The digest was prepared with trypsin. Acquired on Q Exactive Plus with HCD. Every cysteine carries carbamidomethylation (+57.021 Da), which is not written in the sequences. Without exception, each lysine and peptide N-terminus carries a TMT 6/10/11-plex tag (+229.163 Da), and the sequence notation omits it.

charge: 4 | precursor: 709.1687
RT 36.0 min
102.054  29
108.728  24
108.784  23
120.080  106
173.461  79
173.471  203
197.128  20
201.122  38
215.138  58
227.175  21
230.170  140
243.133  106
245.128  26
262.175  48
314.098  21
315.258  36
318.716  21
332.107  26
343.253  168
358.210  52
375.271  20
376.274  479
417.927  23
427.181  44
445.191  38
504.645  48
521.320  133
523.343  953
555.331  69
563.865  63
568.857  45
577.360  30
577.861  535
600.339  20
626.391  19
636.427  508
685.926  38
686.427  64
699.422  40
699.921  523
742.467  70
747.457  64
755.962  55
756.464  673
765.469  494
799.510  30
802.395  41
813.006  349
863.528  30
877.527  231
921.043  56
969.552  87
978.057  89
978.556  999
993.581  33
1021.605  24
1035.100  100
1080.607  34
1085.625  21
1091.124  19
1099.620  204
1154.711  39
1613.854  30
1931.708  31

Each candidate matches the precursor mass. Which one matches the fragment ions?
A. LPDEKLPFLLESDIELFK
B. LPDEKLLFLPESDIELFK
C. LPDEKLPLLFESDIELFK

Candidate A. b and y ions matched to peaks: 22 for A, 19 for B and 20 for C.

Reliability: 99%
Fragment ions:
ion	m/z
y1 +K	376.274
y2 +F	523.343
y2^2	262.175
y3 +L	636.427
y3^2	318.716
y4 +E	765.469
y6 +DI	993.581
y7 +S	1080.607
b1 +L	343.253
b3 +PD	555.331
b5^2 +EK	521.320
b6 +L	1154.711
b6^2	577.861
b7^2 +P	626.391
b8^2 +F	699.921
b9^2 +L	756.464
b10^2 +L	813.006
b11^2 +E	877.527
b12^2 +S	921.043
b13^2 +D	978.556
b14^2 +I	1035.100
b15^2 +E	1099.620
y4-H2O	747.457
b6-H2O^2	568.857
b13-H2O^2	969.552
a1	315.258
internal LE-CO	215.138
internal LL	227.175
internal LE	243.133
internal PF	245.128
internal ESD-H2O	314.098
internal ESD	332.107
internal LPF	358.210
internal LESD	445.191
internal PFLLE	600.339
imm. E	102.054
imm. F	120.080
whole tag	230.170